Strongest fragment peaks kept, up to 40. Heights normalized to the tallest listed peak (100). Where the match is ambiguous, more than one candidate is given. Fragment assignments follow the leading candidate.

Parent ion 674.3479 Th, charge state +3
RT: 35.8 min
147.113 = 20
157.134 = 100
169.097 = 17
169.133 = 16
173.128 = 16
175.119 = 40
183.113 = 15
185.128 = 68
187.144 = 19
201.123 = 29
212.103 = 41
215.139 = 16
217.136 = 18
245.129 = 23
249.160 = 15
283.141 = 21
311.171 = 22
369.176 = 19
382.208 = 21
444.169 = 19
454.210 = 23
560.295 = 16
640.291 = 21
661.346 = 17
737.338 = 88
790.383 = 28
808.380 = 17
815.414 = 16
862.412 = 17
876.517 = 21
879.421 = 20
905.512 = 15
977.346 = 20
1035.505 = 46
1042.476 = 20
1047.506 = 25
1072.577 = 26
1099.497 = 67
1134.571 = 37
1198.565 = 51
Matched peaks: 175.119 is y1+, 560.295 is y4+, 661.346 is y5+, 808.380 is y6+, 879.421 is y7+, 1042.476 is y8+, 1099.497 is y9+, 1198.565 is y10+, 790.383 is y15++, 862.412 is y17++, 185.128 is b2+, 815.414 is y7-CH4SO+, 1035.505 is y9-CH4SO+, 1134.571 is y10-CH4SO+, 157.134 is a2+, 169.097 is PA internal, 173.128 is LS-CO internal, 183.113 is LS-H2O internal, 201.123 is LS internal, 283.141 is GPAG internal, 382.208 is PAGGV internal
Best hit: AILSGPAGGVVGYAM[Oxidation]TTFHR [very strong]
PTMs: oxidation on M15 | Molecular formula: C90H141N25O26S | Matched intensity: 59% | Bonds covered: 11 of 19 | Precursor neutral mass: 2020.022 Da | Order taken from the database: A1-I2, S4-G5, P6-V10, T17-H19

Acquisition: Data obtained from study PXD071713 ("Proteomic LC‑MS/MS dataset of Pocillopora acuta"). Origin (species): Pocillopora acuta. Proteolysis: trypsin. Acquisition: HCD on Q Exactive HF.